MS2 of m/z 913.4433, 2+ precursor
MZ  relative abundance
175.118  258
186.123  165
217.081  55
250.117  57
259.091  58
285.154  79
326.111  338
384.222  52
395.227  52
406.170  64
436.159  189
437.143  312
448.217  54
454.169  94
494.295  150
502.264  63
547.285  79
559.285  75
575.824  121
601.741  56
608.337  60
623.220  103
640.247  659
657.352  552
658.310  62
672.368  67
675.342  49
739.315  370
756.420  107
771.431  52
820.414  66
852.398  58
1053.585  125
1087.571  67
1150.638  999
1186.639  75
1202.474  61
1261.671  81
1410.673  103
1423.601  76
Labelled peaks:
175.118: y1+
186.123: GK internal
326.111: y2+
384.222: TGKP internal
436.159: y3-H2O+
437.143: y3-NH3+
454.169: y3+
559.285: PIYNA internal
608.337: b6-H2O+
623.220: y4-NH3+
640.247: y4+
672.368: PIYNAI internal
739.315: y5+
852.398: y6+
1087.571: b10+
1186.639: b11+
1410.673: y11+
Rank 1: ETGKPIYNAIVWQC[+47.9847]R
Estimated probability: 90%
Lower-ranked matches: nothing close
Chemical formula: C80H124N22O25S
Calculated monoisotopic mass: 1824.8829 Da
Matched intensity: 49%
Cleavages seen: 7 of 14
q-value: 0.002

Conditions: Proteolysis: trypsin. Instrument used: Orbitrap Fusion Lumos. Fragmentation used: HCD.